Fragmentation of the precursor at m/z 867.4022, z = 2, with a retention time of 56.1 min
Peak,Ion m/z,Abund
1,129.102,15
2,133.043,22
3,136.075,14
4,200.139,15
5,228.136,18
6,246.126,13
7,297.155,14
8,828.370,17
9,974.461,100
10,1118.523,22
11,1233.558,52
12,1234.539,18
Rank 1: GAVC(cam)LDGSPPAYHFDK
ID confidence: strong, 90%
Modified residues: carbamidomethylation on C4
Chemical formula: C77H112N20O24S
Precursor error: +1.1 ppm
Share of listed intensity explained: 81%
Cleavages seen: 4 of 15
From protein: Pectin acetylesterase (A0A3Q7HJU0)
Protein positions: 184-199
Species: Solanum lycopersicum
Neutral mass: 1732.790 Da
Order taken from the database: G1-V3, C4-L5, G7-S8, P9-K16
Peak identities: 129.102 is y1-18, 133.043 is immonium C(cam), 136.075 is immonium Y, 200.139 is a3, 228.136 is b3, 974.461 is y8, 1118.523 is y10, 1233.558 is y11

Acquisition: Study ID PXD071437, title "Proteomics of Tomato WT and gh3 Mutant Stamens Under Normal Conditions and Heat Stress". The sample originates from Solanum lycopersicum. Sample conditions: strain: Micro-Tom; material: stamens from 10 mm floral buds. Proteolytic enzyme: trypsin. Data were collected on Q Exactive.